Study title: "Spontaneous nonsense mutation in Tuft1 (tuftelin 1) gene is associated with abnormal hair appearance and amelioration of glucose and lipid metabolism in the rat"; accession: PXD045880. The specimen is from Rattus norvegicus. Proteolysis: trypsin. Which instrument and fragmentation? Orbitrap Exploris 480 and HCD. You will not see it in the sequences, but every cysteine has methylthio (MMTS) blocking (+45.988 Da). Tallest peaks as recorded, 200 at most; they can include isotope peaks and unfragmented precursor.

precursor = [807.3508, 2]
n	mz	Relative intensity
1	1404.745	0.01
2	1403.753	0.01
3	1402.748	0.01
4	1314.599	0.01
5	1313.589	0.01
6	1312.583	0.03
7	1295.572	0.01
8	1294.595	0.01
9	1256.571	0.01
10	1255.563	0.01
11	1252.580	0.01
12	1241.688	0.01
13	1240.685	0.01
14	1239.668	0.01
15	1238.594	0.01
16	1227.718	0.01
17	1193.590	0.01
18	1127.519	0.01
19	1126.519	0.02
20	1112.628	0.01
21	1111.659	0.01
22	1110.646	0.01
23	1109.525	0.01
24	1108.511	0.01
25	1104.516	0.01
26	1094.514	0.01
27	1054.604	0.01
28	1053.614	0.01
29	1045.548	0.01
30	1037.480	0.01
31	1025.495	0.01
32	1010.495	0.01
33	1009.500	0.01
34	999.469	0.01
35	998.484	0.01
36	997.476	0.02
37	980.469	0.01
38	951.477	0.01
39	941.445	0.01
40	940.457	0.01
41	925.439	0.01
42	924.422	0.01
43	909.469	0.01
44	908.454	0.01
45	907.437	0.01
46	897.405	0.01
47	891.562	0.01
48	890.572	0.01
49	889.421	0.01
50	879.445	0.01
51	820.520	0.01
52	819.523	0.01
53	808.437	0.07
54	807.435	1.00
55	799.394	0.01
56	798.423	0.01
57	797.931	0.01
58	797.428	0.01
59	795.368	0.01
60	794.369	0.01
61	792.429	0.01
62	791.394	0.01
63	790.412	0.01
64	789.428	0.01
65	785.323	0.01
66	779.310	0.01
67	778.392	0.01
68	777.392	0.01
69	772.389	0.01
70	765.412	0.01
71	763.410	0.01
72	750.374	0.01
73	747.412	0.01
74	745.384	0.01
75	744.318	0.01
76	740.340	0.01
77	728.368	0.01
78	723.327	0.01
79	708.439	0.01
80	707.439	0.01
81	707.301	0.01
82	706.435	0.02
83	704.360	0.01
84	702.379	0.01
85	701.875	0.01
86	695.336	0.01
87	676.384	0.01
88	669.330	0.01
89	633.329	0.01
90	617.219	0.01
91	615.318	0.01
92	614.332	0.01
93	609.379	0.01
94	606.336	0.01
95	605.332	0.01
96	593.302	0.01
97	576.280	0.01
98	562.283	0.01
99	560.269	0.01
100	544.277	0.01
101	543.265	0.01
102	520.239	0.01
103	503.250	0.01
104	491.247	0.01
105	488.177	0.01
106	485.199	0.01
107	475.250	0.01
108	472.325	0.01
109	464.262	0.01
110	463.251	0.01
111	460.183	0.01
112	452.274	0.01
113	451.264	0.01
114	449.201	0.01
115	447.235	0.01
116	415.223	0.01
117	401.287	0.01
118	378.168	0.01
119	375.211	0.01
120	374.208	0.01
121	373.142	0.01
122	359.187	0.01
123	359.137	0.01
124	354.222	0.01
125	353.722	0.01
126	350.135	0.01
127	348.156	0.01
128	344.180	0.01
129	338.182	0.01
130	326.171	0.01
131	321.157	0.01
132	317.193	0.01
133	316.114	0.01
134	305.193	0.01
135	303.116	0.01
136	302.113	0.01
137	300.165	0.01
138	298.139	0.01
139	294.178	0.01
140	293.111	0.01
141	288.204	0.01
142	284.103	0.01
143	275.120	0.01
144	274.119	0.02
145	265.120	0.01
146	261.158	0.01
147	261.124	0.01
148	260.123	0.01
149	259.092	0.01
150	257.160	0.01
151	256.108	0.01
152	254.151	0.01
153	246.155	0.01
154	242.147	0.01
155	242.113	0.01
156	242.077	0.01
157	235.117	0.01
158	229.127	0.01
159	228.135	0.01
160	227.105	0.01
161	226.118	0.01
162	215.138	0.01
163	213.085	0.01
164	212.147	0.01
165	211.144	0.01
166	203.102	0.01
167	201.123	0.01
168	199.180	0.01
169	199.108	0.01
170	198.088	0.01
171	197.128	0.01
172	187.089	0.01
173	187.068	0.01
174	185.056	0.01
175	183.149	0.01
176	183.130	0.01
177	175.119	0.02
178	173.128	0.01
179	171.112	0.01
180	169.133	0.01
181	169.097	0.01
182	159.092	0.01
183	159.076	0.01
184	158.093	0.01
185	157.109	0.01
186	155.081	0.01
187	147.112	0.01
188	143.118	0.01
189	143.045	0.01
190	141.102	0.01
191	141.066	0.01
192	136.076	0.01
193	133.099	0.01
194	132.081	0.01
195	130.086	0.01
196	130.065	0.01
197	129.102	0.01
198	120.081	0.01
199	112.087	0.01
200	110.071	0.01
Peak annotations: 175.119 is y1, 338.182 is y2, 451.264 is y3, 614.332 is y4, 777.392 is y5, 940.457 is y6, 997.476 is y7, 1126.519 is y8, 1255.563 is y9, 1312.583 is y10, 302.113 is b2, 359.137 is b3, 488.177 is b4, 617.219 is b5, 157.109 is y1-H2O, 158.093 is y1-NH3, 321.157 is y2-NH3, 1108.511 is y8-H2O, 284.103 is b2-H2O, 274.119 is a2, 460.183 is a4, 259.092 is int(EE), 316.114 is int(GEE), 350.135 is int(EGY), 112.087 is Imm-R-NH3, 136.076 is Imm-Y, 159.092 is Imm-W, 275.120 is a2 13C, 303.116 is b2 13C, 778.392 is y5 13C, 998.484 is y7 13C, 1127.519 is y8 13C, 1256.571 is y9 13C, 1313.589 is y10 13C, 1314.599 is y10 13C2
Possible identities:
1. DWGEEGYYYLYR (confidence 99%)
Mods: none
Calculated mass: 1612.6834 Da
Precursor mass error: +2.2 ppm
Intensity explained: 14%
From protein: Cathepsin F (Ctsf, Q499S6)
Location: 434-445
Organism: Rattus norvegicus
Measured neutral mass: 1612.687 Da
Order taken from the database: D1-W2